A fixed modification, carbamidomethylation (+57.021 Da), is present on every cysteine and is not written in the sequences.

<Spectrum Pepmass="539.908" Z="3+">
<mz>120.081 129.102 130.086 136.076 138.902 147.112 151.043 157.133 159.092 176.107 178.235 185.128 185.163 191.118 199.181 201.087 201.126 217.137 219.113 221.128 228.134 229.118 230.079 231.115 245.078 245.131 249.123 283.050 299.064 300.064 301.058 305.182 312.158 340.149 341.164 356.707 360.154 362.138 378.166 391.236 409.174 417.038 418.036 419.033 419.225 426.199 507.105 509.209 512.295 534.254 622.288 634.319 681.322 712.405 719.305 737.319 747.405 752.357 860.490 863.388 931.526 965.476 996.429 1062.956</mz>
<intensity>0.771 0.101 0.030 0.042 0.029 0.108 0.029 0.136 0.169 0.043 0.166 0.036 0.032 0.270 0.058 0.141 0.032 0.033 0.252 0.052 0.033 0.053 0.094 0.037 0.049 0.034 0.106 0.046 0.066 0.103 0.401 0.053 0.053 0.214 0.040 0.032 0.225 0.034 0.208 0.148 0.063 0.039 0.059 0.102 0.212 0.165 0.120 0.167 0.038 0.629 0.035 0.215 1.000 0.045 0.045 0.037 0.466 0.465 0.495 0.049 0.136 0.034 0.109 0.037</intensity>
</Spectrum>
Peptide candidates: {"FTEMLDEAFDNSAK": "near certain, 99%"}
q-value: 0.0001
Organism: Trichoplusia ni
Precursor neutral mass: 1616.702 Da
Residues whose order the peaks leave open: F1-T2, S12-A13
Identified fragments: immonium F 120.08; y1-H2O 129.10; y1-NH3 130.09; y1 147.11; int AF-CO 191.12; int EA 201.09; y2-NH3 201.13; int ML-CO 217.14; int AF 219.11; a2 221.13; int LD 229.12; int DN 230.08; b2-H2O 231.12; int DE 245.08; int ML 245.13; b2 249.12; y3 305.18; y6(2+) 341.16; b3-H2O 360.15; int TEM 362.14; b3 378.17; y4 419.23; b4 509.21; y5 534.25; b5 622.29; y6 681.32; b6-H2O 719.31; b6 737.32; y7 752.36; y8-H2O 863.39; y9 996.43

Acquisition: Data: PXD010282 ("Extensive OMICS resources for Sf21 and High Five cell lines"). The study's record names Spodoptera frugiperda and Trichoplusia ni. Sample conditions: strain: High Five; material: cells; extract: tryptic peptides, high pH reversed-phase prefractionated; method: MaxQuant Andromeda peak list, HCD FTMS. Digest: trypsin. These are deconvoluted peaks, so an ion of higher charge, the precursor included, can appear at its 1+ m/z.